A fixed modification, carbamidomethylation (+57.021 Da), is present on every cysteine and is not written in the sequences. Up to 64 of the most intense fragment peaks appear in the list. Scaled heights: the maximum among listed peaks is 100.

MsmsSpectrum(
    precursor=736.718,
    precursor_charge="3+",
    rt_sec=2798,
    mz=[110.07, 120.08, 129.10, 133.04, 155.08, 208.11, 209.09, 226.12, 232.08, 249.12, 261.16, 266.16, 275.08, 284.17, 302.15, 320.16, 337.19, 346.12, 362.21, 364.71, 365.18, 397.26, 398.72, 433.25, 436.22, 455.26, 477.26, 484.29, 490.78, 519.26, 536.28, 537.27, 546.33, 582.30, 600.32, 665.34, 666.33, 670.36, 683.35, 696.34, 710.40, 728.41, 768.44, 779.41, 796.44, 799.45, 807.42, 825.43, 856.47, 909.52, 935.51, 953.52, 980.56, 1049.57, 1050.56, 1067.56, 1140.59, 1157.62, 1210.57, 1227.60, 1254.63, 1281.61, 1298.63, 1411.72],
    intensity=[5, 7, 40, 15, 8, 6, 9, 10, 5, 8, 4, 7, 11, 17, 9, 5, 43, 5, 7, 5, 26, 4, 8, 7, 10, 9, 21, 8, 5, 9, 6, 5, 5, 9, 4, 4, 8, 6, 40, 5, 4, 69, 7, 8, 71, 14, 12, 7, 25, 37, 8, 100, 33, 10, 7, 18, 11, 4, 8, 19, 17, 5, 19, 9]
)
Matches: {"[Gln->pyro-Glu]-QPGVATFILACNPGAPFSLHK": "90%"}
PTMs: cyclisation to pyroglutamate on the N-terminus; Chemical formula: C102H154N26O27S; Share of listed intensity explained: 67%; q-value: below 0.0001; Residues the ladder does not order: Q1-P2, G3-V4, F7-I8, P16-F17, H20-K21
What each peak is: y2+ 284.17, y3+ 397.26, y4+ 484.29, y6+ 728.41, y6++ 364.71, y7+ 799.45, y8+ 856.47, y9+ 953.52, y9++ 477.26, y10+ 1067.56, y11+ 1227.60, y12+ 1298.63, y13+ 1411.72, b2+ 209.09, b4+ 365.18, b5+ 436.22, b6+ 537.27, y1-H2O+ 129.10, y2-H2O+ 266.16, y6-H2O+ 710.40, y9-H2O+ 935.51, y11-NH3+ 1210.57, y12-NH3+ 1281.61, b6-H2O+ 519.26, b7-H2O+ 666.33, b8-H2O+ 779.41, a4+ 337.19, internal PG 155.08, internal PGA 226.12, internal AC 232.08, internal TF 249.12, internal FI 261.16, internal CN 275.08, internal ATF-H2O 302.15, internal ATF 320.16, internal ACN 346.12, internal TFI 362.21, internal ATFI 433.25, internal PFSLH 582.30, imm H 110.07, imm F 120.08, imm C(cam) 133.04

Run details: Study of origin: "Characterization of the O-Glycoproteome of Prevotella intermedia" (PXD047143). The biological source of the sample is Prevotella intermedia ATCC 25611 = DSM 20706. The sample: strain: ATCC 25611. Digestion was done with trypsin. Tandem mass spectra were obtained on Orbitrap Fusion Lumos.